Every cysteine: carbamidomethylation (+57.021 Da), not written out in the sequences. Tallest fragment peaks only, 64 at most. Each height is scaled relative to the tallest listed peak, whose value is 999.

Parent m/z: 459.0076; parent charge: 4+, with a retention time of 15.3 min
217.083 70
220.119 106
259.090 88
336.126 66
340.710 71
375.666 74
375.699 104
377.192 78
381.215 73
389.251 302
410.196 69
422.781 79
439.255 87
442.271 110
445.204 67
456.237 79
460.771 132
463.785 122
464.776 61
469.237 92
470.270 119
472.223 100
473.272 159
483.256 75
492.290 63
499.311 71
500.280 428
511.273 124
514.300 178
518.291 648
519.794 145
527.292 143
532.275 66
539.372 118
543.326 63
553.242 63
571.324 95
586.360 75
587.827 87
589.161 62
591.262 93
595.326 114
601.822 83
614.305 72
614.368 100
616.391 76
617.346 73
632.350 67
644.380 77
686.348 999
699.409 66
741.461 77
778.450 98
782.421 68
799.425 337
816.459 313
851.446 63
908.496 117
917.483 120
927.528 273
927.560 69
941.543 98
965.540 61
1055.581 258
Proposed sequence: AREITDIKQFLELTR (99%)
Elemental formula: C81H137N23O25; Calculated monoisotopic mass: 1832.0156 Da; Mass error: -7.8 ppm; Explained intensity: 46%; Bonds covered: 9 of 14; Protein's organism: Saccharomyces cerevisiae
Labelled peaks: 217.083 -> internal TD; 381.215 -> y6-NH3++; 389.251 -> y3+; 439.255 -> b11+++; 470.270 -> b4+; 500.280 -> y4-H2O+; 518.291 -> y4+; 543.326 -> a5+; 571.324 -> b5+; 601.822 -> b10++; 686.348 -> b6+; 778.450 -> y6+; 799.425 -> b7+; 927.528 -> b8+; 1055.581 -> b9+

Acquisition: The sample was prepared from Saccharomyces cerevisiae. Peptides were generated by digestion with trypsin.